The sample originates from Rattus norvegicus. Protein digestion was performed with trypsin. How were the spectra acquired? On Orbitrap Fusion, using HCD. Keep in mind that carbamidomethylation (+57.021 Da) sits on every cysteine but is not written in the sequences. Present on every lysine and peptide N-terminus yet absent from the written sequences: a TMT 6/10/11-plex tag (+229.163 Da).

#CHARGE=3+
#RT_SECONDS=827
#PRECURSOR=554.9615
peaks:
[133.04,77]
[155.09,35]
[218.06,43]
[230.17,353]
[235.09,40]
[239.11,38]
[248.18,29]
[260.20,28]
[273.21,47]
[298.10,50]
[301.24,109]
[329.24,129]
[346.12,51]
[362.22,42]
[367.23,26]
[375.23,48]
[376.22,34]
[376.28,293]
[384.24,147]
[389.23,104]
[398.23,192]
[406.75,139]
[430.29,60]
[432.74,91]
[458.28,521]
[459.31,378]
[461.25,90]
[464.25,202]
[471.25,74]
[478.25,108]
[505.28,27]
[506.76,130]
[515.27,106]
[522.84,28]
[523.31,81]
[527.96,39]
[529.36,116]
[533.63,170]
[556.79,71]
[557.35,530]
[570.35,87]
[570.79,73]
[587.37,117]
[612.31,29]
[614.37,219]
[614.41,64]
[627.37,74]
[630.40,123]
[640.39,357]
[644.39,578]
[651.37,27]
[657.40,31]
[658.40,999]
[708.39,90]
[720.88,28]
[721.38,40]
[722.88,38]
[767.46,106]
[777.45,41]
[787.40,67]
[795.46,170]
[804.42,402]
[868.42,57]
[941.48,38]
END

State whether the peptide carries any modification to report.
The answer is yes: oxidation on M9.

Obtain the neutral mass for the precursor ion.
1661.863 Da; that is (m/z − 1.00728) times 3.

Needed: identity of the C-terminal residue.
K, that is, lysine.

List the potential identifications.
VEVTHCGQM(ox)K
Confidence: 99%

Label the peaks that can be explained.
133.04 [immonium C(cam)], 218.06 [int. CG], 230.17 [tag ion], 239.11 [int. TH], 298.10 [int. HC], 301.24 [a1], 329.24 [b1], 346.12 [int. CGQ], 376.28 [y1], 389.23 [b5-18^2], 398.23 [b5^2], 430.29 [a2], 458.28 [b2], 459.31 [y2-64], 478.25 [b6^2], 506.76 [b7^2], 523.31 [y2], 529.36 [a3], 533.63 [precursor-64^3], 557.35 [b3], 570.79 [b8^2], 587.37 [y3-64], 630.40 [a4], 640.39 [b4-18], 644.39 [y4-64], 651.37 [y3], 658.40 [b4], 708.39 [y4], 767.46 [a5], 777.45 [b5-18], 795.46 [b5], 804.42 [y5-64], 868.42 [y5], 941.48 [y6-64]

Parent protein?
Protein argonaute-1 (Ago1, A0A8I5Y871), residues 276 to 285; it is shared, with other genes numbering 1.

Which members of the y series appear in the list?
y1, y2, y3, y4 and y5.

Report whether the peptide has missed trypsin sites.
Missed cleavages: none.

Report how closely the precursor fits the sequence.
-0.5 ppm, based on a calculated m/z of 554.9618.